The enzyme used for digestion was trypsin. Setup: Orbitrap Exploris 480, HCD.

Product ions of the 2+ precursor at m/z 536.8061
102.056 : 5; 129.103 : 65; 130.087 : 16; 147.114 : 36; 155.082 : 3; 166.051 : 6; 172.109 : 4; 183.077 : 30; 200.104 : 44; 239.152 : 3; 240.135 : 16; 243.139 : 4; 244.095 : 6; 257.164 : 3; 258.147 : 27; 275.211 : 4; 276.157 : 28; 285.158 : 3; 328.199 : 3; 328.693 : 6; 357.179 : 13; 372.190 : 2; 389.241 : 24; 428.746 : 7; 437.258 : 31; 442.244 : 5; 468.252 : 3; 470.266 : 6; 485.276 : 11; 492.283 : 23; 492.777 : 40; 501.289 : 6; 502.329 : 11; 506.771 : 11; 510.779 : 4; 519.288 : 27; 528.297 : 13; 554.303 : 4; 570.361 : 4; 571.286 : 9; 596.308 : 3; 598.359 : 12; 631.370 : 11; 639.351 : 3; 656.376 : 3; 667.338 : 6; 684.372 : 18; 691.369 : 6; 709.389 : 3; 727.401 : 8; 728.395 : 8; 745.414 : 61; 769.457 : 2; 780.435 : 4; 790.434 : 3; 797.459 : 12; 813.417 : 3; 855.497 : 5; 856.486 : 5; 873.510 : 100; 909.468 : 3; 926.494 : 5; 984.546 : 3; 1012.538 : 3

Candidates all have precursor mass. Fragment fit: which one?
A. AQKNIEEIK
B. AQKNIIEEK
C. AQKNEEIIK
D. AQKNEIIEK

D; AQKNEIIEK. Looking at matched b and y ions, we get 13 for A, 12 for B, 13 for C and 16 for D.

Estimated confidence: very high, 99%
Labelled peaks:
| m/z | ion |
|---|---|
| 102.06 | immonium E |
| 129.10 | y1-H2O+ |
| 130.09 | y1-NH3+ |
| 147.11 | y1+ |
| 172.11 | a2+ |
| 183.08 | b2-NH3+ |
| 200.10 | b2+ |
| 244.10 | internal-NE |
| 257.16 | internal-QK |
| 258.15 | y2-H2O+ |
| 276.16 | y2+ |
| 328.20 | b3+ |
| 357.18 | internal-NEI |
| 372.19 | internal-KNE |
| 389.24 | y3+ |
| 428.75 | y7-NH3++ |
| 437.26 | y7++ |
| 442.24 | b4+ |
| 470.27 | internal-NEII |
| 485.28 | internal-KNEI |
| 492.28 | y8-H2O++ |
| 492.78 | y8-NH3++ |
| 501.29 | y8++ |
| 502.33 | y4+ |
| 528.30 | parent-NH3++ |
| 571.29 | b5+ |
| 631.37 | y5+ |
| 656.38 | a6+ |
| 684.37 | b6+ |
| 727.40 | y6-H2O+ |
| 745.41 | y6+ |
| 769.46 | a7+ |
| 780.44 | b7-NH3+ |
| 797.46 | b7+ |
| 855.50 | y7-H2O+ |
| 856.49 | y7-NH3+ |
| 873.51 | y7+ |
| 909.47 | b8-NH3+ |
| 926.49 | b8+ |
| 984.55 | y8-NH3+ |